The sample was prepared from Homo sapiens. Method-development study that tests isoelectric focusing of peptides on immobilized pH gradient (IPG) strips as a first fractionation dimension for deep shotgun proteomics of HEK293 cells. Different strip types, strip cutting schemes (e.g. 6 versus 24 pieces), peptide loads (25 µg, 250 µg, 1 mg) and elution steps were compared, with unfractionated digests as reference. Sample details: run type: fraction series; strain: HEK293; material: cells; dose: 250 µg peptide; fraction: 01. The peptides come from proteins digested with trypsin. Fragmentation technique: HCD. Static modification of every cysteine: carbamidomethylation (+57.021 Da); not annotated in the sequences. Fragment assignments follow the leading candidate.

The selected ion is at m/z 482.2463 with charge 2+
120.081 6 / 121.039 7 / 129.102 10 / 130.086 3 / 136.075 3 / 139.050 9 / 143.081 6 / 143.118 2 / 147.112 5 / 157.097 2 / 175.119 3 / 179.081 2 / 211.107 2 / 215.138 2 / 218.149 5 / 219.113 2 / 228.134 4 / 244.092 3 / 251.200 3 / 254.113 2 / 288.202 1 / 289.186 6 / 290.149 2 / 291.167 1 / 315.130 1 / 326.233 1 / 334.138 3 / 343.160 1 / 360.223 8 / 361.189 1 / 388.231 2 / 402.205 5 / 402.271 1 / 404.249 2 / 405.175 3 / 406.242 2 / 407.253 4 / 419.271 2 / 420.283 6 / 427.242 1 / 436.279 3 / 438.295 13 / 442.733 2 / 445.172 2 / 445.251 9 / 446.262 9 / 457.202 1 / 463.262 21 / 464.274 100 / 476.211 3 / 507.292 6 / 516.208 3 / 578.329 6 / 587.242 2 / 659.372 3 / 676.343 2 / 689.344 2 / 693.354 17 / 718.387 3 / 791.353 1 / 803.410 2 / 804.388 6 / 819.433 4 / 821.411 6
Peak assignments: y1 (147.112), y2 (218.149), y3 (289.186), y4 (360.223), y5 (507.292), y6 (578.329), y7 (693.354), y8 (821.411), b1 (143.081), b4 (457.202), y1-H2O (129.102), y1-NH3 (130.086), y8-NH3 (804.388), y8-H2O 2+ (402.205), b2-NH3 (254.113), b5-NH3 (587.242), internal-AFA (290.149), internal-QDA (315.130), internal-DAF (334.138), internal-AFAA (361.189), internal-DAFA (405.175), imm. F (120.081)
Putative IDs:
  (+43.01)-VQDAFAAAK (confident, 99%)
PTMs: carbamylation on the N-terminus; Formula: C42H66N12O14; Precursor error: -4.2 ppm; Matched intensity: 31%; Backbone bonds with an ion: 8 of 8; From protein: Large neutral amino acids transporter small subunit 1 (SLC7A5, Q01650); Measured neutral mass: 962.478 Da; Order not shown by the fragments: none